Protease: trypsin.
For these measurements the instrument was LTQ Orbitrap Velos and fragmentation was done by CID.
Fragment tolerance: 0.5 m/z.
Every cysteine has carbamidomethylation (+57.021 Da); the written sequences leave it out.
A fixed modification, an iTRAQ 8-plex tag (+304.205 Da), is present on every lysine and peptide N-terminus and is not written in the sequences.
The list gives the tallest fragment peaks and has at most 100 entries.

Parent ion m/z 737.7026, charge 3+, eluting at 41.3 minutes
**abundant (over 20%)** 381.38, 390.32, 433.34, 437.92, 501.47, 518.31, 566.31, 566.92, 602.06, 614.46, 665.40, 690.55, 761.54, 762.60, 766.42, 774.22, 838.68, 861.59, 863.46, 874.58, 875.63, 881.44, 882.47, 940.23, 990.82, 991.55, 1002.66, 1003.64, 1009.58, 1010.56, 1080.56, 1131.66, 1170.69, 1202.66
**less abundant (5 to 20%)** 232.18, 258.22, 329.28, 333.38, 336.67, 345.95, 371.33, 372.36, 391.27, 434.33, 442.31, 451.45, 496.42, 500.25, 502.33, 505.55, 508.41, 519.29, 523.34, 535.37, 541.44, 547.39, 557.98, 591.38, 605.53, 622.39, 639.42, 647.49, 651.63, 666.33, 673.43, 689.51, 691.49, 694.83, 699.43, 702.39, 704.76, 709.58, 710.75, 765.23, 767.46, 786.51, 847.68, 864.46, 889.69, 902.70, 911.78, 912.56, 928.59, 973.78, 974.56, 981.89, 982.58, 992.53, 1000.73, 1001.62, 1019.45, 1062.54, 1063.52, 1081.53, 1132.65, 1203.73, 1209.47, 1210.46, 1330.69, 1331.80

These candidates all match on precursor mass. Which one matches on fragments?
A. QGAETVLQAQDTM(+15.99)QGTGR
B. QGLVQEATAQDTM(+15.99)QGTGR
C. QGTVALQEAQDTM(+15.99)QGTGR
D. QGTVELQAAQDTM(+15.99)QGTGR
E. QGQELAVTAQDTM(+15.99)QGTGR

The answer is QGTVALQEAQDTM(+15.99)QGTGR, option C.

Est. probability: 0.99
What each peak is: y2 232.18, y3 or y6^2+ 333.38, y4 390.32, y4 iso1 391.27, b1 433.34, y9^2+ 505.55, y5 518.31, y5 iso1 519.29, b3 591.38, b9^2+ 602.06, y11^2+ 605.53, y6 665.40, y6 iso1 666.33, b4-NH3 673.43, b4 690.55, b4 iso1 691.49, b5 or y14^2+ 761.54, y7 766.42, y7 iso1 767.46, b12^2+ 774.22, b13^2+ 847.68, y16^2+ 861.59, y8-H2O 863.46, b6 874.58, b6 iso1 875.63, y8 881.44, y8 iso1 882.47, b14-H2O^2+ 902.70, b14^2+ 911.78, b15^2+ 940.23, b16^2+ 990.82, b7 1002.66, b7 iso1 1003.64, y9 1009.58, y9 iso1 1010.56, y10 1080.56, y10 iso1 1081.53, b8 1131.66, b8 iso1 1132.65, b9 1202.66, b9 iso1 1203.73